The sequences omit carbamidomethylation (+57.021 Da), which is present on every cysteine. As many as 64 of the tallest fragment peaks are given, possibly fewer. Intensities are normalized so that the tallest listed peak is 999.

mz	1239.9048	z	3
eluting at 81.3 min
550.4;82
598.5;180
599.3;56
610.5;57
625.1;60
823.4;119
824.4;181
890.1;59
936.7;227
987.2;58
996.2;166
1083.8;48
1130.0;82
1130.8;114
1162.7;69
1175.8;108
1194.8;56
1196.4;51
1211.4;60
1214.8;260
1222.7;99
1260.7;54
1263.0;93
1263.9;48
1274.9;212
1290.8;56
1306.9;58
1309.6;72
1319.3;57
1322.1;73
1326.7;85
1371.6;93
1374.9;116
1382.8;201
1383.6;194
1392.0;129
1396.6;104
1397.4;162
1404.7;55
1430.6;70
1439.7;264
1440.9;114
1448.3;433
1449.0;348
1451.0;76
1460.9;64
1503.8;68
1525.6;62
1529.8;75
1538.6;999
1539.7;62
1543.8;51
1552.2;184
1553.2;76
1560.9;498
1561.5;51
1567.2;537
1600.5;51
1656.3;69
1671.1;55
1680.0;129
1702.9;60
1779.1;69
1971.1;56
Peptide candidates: not identified
Measured neutral mass: 3716.693 Da

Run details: Sample: Mus musculus. Conditions of this sample: strain: C57BL/6J; material: soleus muscle; treatment: hypergravity. Digest: trypsin. Spectrometer: LTQ Orbitrap Elite. Fragment masses are of low resolution, good to about 0.5 m/z.